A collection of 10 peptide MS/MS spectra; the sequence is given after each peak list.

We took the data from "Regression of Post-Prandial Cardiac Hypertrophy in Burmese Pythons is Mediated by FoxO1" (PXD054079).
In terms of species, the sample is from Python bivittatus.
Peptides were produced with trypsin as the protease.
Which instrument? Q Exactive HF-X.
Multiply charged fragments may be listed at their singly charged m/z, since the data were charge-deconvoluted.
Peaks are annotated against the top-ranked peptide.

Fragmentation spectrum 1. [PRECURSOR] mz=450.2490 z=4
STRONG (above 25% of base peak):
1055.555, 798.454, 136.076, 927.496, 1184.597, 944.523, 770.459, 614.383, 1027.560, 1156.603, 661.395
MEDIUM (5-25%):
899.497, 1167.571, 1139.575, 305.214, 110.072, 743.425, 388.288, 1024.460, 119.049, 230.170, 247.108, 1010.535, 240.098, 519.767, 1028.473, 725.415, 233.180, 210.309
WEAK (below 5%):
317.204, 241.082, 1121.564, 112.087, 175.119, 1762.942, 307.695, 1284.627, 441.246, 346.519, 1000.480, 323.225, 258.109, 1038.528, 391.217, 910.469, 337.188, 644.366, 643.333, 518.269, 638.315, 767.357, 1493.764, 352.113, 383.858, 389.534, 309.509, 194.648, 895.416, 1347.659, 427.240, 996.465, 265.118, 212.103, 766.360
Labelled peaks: 110.072 imm. H, 112.087 imm. R-NH3, 136.076 imm. Y, 240.098 internal EQ-H2O, 258.109 internal EQ, 305.214 cleaved tag, 307.695 y2++, 391.217 b4-NH3++, 427.240 y4-H2O++, 519.767 b6-NH3++, 614.383 y2, 644.366 b3-NH3, 661.395 b3, 725.415 y3-H2O, 743.425 y3, 770.459 a4, 798.454 b4, 899.497 a5, 910.469 b5-NH3, 927.496 b5, 1027.560 a6, 1038.528 b6-NH3, 1055.555 b6, 1156.603 a7, 1167.571 b7-NH3, 1184.597 b7, 1347.659 b8
Peptide matches:
  [TMTpro]-RAEHEQEYK[TMTpro] | near certain

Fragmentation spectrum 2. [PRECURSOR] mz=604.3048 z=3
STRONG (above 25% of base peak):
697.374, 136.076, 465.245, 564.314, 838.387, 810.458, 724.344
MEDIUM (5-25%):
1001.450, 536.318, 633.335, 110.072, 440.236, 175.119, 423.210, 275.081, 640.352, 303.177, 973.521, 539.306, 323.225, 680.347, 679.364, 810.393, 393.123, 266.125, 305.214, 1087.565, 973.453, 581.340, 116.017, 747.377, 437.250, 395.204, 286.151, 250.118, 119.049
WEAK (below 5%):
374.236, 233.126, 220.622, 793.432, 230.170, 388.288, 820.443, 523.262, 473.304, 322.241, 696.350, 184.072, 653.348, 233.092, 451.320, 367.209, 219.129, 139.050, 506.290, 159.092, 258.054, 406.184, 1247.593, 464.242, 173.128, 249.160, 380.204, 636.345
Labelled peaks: 110.072 imm. H, 136.076 imm. Y, 175.119 y1, 220.622 y3++, 266.125 internal HQ, 275.081 internal C[Carbamidomethyl]N, 286.151 y2-NH3, 303.177 y2, 305.214 cleaved tag, 395.204 internal GTVH, 423.210 y3-NH3, 437.250 a1, 440.236 y3, 465.245 b1, 536.318 a2, 539.306 y4, 564.314 b2, 640.352 y5, 679.364 y6-H2O, 680.347 y6-NH3, 696.350 a3, 697.374 y6, 724.344 b3, 793.432 y7-NH3, 810.393 b11-NH3++, 810.458 y7, 838.387 b4, 973.453 a5, 973.521 y8, 1001.450 b5, 1087.565 y9, 1247.593 y10
Peptide matches:
  [TMTpro]-C[Carbamidomethyl]VC[Carbamidomethyl]NYLGTVHQR | near certain

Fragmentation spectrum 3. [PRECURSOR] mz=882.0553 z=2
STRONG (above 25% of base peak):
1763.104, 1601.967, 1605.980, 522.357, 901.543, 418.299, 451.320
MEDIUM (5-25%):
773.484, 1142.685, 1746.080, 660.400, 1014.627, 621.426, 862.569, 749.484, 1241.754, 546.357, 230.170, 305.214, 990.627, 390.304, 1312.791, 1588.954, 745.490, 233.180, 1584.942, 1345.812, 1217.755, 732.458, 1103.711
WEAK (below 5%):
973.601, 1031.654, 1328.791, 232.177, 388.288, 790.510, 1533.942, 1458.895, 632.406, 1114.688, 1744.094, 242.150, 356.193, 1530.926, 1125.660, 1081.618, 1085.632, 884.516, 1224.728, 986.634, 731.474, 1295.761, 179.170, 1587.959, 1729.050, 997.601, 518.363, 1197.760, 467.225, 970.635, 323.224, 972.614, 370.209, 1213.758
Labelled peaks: 242.150 internal LQ, 305.214 cleaved tag, 356.193 internal QNL, 370.209 internal QLQ, 390.304 a1, 418.299 b1, 451.320 y1, 518.363 a2, 522.357 y2, 546.357 b2, 621.426 y3, 632.406 a3, 660.400 b3, 731.474 y4-H2O, 732.458 y4-NH3, 745.490 a4, 749.484 y4, 773.484 b4, 862.569 y5, 884.516 b5-NH3, 901.543 b5, 973.601 y6-NH3, 986.634 a6, 990.627 y6, 997.601 b6-NH3, 1014.627 b6, 1103.711 y7, 1114.688 a7, 1125.660 b7-NH3, 1142.685 b7, 1213.758 a8, 1217.755 y8, 1224.728 b8-NH3, 1241.754 b8, 1295.761 b9-NH3, 1312.791 b9, 1328.791 y9-NH3, 1345.812 y9, 1763.104 prec
Peptide matches:
  [TMTpro]-LQNLQLQVAK[TMTpro] | near certain

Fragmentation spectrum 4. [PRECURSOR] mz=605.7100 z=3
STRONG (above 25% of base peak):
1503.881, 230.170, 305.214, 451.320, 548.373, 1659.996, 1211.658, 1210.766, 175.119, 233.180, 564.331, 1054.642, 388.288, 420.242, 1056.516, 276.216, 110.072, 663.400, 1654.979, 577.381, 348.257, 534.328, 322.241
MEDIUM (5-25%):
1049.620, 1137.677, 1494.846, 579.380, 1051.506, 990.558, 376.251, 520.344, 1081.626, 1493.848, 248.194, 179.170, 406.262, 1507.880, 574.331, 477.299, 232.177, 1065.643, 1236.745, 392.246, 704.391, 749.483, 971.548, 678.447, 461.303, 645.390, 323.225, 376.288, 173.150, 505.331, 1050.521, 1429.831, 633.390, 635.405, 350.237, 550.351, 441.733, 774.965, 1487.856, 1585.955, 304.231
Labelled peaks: 305.214 cleaved tag, 348.257 a1, 376.251 b1, 451.320 y1, 579.380 y2, 678.447 y3, 749.483 y4, 1049.620 b4-NH3, 1137.677 b5, 1236.745 b6
Peptide matches:
  [TMTpro]-AK[TMTpro]EEAVQK[TMTpro] | very likely

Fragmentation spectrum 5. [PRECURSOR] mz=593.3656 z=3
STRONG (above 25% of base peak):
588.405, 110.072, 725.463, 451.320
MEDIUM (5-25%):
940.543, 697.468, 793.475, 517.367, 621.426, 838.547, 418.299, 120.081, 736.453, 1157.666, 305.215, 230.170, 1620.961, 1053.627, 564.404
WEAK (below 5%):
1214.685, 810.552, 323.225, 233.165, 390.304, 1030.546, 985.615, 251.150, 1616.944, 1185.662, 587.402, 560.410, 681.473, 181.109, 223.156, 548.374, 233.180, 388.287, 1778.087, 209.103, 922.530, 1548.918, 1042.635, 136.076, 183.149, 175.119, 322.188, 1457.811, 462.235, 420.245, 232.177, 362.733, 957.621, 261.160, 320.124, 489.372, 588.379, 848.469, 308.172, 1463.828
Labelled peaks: 110.072 imm. H, 120.081 imm. F, 181.109 internal AH-CO, 209.103 internal AH, 223.156 internal HL-CO, 233.165 internal LF-CO, 251.150 internal HL, 261.160 internal LF, 305.215 cleaved tag, 308.172 internal VAH, 320.124 internal FGD, 322.188 internal AHL, 390.304 a1, 418.299 b1, 451.320 y1, 489.372 a2, 517.367 b2, 560.410 a3, 564.404 y2, 588.405 b3, 621.426 y3, 697.468 a4, 725.463 b4, 736.453 y4, 793.475 y5, 810.552 a5, 838.547 b5, 922.530 y6-H2O, 940.543 y6, 957.621 a6, 985.615 b6, 1042.635 b7, 1053.627 y7, 1157.666 b8, 1214.685 b9, 1778.087 prec
Peptide matches:
  [TMTpro]-LVAHLFGDGLK[TMTpro] | near certain

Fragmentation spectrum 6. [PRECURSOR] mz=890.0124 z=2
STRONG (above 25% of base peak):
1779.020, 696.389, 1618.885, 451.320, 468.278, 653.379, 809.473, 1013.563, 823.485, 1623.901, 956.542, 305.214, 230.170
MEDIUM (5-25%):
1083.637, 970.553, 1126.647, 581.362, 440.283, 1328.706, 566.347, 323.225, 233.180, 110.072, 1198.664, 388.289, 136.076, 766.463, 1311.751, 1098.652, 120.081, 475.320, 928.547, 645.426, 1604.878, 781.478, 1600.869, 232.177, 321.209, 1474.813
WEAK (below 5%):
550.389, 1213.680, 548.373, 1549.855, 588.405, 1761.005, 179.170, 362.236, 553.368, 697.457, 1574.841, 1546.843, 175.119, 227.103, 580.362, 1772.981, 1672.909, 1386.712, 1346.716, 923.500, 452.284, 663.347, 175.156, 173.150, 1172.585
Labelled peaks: 120.081 imm. F, 136.076 imm. Y, 305.214 cleaved tag, 440.283 a1, 451.320 y1, 468.278 b1, 553.368 a2, 566.347 y2, 581.362 b2, 653.379 y3, 696.389 b3, 766.463 y4, 781.478 a4, 809.473 b4, 823.485 y5, 928.547 a5, 956.542 b5, 970.553 y6, 1013.563 b6, 1083.637 y7, 1098.652 a7, 1126.647 b7, 1198.664 y8, 1213.680 b8, 1311.751 y9, 1328.706 b9, 1779.020 prec
Peptide matches:
  [TMTpro]-YLDLFGISDK[TMTpro] | near certain

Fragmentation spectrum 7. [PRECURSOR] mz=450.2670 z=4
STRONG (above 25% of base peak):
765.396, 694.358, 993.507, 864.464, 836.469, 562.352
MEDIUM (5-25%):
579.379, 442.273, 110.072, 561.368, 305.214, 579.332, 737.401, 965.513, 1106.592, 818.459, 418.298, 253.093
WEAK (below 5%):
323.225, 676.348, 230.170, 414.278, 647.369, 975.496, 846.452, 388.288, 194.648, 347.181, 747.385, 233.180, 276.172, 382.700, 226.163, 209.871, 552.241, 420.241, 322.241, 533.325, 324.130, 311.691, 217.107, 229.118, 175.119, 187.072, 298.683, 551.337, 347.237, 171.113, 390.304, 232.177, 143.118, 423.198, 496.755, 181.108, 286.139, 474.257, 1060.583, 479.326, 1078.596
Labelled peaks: 110.072 imm. H, 143.118 internal AV-CO, 171.113 internal AV, 187.072 internal DA, 226.163 y1++, 229.118 internal VE, 253.093 internal HD, 286.139 internal DAV, 305.214 cleaved tag, 324.130 internal HDA, 414.278 a1, 423.198 internal HDAV, 442.273 b1, 551.337 a2, 561.368 y2-H2O, 562.352 y2-NH3, 579.332 b2, 579.379 y2, 676.348 b3-H2O, 694.358 b3, 737.401 a4, 747.385 b4-H2O, 765.396 b4, 836.469 a5, 846.452 b5-H2O, 864.464 b5, 965.513 a6, 975.496 b6-H2O, 993.507 b6, 1078.596 a7, 1106.592 b7
Peptide matches:
  [TMTpro]-HHDAVELIQK[TMTpro] | near certain

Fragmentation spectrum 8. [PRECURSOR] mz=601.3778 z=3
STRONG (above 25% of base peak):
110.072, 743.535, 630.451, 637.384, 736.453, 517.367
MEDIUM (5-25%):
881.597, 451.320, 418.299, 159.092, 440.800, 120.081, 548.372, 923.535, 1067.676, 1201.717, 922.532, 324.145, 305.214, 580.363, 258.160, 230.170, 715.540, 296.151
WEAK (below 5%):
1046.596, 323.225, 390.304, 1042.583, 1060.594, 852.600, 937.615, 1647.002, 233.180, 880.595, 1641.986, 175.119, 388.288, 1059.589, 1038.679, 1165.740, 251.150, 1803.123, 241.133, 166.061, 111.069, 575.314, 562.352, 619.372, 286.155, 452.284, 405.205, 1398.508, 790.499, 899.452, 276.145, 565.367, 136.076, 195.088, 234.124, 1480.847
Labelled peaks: 110.072 imm. H, 159.092 imm. W, 251.150 internal IH, 258.160 internal WV-CO, 286.155 internal WV, 296.151 internal HW-CO, 305.214 cleaved tag, 324.145 internal HW, 390.304 a1, 418.299 b1, 440.800 b5++, 451.320 y1, 517.367 b2, 562.352 y2-H2O, 580.363 y2, 619.372 y3-H2O, 630.451 b3, 637.384 y3, 715.540 a4, 736.453 y4, 743.535 b4, 852.600 a5, 880.595 b5, 922.532 y5, 1059.589 y6, 1165.740 b7
Peptide matches:
  [TMTpro]-IVLIHWVGEK[TMTpro] | near certain

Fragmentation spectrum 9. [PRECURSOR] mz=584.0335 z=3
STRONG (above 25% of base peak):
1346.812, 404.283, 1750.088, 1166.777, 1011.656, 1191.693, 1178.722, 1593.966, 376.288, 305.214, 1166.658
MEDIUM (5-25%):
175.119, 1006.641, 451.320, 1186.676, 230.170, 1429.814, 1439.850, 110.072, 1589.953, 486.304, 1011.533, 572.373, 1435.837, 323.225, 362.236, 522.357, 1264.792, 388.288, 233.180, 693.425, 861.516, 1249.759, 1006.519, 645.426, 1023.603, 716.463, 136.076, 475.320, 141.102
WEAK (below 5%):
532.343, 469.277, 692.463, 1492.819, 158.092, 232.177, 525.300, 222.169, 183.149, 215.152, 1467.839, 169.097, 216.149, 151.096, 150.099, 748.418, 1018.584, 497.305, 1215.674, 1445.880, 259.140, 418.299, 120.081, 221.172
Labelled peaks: 136.076 imm. Y, 158.092 y1-NH3, 175.119 y1, 259.140 y2-NH3, 305.214 cleaved tag, 376.288 a1, 404.283 b1, 469.277 y4-NH3, 486.304 y4, 572.373 b3, 693.425 internal PYK[TMTpro], 861.516 internal PAPYK[TMTpro], 1178.722 y7, 1249.759 y8, 1264.792 b6, 1346.812 y9, 1750.088 prec
Peptide matches:
  [TMTpro]-VPAPYK[TMTpro]PITR | near certain

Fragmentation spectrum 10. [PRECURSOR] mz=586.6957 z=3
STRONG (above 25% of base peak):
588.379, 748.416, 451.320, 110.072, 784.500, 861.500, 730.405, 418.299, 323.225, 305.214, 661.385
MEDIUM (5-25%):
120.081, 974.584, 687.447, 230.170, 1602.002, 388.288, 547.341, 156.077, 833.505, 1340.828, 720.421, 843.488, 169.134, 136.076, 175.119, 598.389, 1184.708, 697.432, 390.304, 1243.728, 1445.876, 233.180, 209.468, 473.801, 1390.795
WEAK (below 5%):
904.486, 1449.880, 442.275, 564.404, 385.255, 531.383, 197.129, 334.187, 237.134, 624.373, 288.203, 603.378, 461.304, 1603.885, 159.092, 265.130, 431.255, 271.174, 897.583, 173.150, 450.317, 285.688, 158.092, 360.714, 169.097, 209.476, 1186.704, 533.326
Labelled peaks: 110.072 imm. H, 169.134 internal PV-CO, 197.129 internal PV, 237.134 internal VH, 305.214 cleaved tag, 334.187 internal PVH, 390.304 a1, 418.299 b1, 451.320 y1, 547.341 b2, 588.379 y2, 661.385 b3, 687.447 y3, 720.421 a4, 730.405 b4-H2O, 748.416 b4, 784.500 y4, 833.505 a5, 843.488 b5-H2O, 861.500 b5, 897.583 y5, 974.584 b6
Peptide matches:
  [TMTpro]-LENSIIPVHK[TMTpro] | near certain